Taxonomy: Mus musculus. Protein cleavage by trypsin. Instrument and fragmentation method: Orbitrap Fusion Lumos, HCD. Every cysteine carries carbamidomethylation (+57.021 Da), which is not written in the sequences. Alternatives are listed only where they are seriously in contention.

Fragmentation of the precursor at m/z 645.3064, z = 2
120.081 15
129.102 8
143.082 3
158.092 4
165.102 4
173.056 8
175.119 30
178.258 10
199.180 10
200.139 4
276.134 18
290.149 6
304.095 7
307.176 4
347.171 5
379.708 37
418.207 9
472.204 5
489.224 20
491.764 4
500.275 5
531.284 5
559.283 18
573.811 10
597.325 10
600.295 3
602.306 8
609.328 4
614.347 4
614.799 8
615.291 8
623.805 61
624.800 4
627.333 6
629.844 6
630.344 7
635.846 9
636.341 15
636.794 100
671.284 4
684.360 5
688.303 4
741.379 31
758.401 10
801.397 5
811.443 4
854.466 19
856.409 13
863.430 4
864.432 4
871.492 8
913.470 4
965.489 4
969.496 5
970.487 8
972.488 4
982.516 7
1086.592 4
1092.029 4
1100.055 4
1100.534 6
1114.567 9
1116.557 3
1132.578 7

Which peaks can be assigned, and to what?
636.79 prec-NH3^2; 379.71 y6^2; 741.38 y6-NH3; 175.12 y1; 489.22 y4; 559.28 y9^2; 856.41 y7-NH3; 758.40 y6; 602.31 y5; 173.06 b1; 304.10 b2; 1100.53 y9-NH3; 969.50 y8-NH3; 801.40 b6; 671.28 b5-NH3; 158.09 y1-NH3; 688.30 b5

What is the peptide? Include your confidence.
(carb)-EMIDRIPCGR (fairly high, 90%)

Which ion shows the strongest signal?
m/z 636.794 is prec-NH3^2: the whole peptide after loss of ammonia.

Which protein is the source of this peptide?
2,4-dienoyl-CoA reductase [(3E)-enoyl-CoA-producing], mitochondrial (Decr1, Q9CQ62), residues 261 to 270.

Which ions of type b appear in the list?
b1, b2, b5 and b6.